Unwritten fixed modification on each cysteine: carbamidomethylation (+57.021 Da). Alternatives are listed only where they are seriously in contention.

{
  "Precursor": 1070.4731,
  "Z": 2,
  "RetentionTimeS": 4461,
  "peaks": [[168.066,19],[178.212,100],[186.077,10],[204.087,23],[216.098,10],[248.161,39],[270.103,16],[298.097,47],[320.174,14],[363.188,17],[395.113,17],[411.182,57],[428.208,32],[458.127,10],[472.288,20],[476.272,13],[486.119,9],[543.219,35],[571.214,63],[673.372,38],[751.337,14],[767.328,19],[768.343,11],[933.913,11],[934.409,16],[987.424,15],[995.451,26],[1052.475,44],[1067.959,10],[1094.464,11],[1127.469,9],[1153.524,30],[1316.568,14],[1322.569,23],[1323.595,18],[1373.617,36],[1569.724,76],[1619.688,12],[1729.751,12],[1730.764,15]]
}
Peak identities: 1569.724: y14, 571.214: b4, 411.182: b3, 298.097: internal-CH, 1052.475: y9, 248.161: y2, 1373.617: y12, 543.219: a4, 1153.524: y10, 995.451: y8, 767.328: b6, 363.188: y3, 270.103: internal-CH-CO, 934.409: y16²⁺ 13C, 1730.764: y15 13C, 987.424: b8, 1316.568: y11, 751.337: y6, 476.272: y4, 1729.751: y15, 933.913: y16²⁺, 458.127: internal-CHC, 1127.469: b10-H2O
Candidates, best first:
1. LCHCPVGYTGPFCDLDTK, confident, 99%
Modifications: only the fixed ones | Formula: C92H138N24O29S3 | Calculated mass: 2138.9224 Da | Precursor error: +4.3 ppm | Share of listed intensity explained: 63% | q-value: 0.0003 | Observed mass: 2138.932 Da | Order not fixed by the main ion series: L1-C2, P5-V6, P11-F12, C13-D14, T17-K18

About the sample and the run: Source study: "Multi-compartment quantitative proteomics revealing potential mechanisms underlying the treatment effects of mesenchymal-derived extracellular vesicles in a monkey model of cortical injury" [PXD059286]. The sample is from Macaca mulatta. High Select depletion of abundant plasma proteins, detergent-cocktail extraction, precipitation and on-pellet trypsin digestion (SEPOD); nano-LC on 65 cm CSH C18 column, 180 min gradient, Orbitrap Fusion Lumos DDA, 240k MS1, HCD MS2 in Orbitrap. Digestion: trypsin. Note that the data were acquired on Orbitrap Fusion Lumos with HCD fragmentation.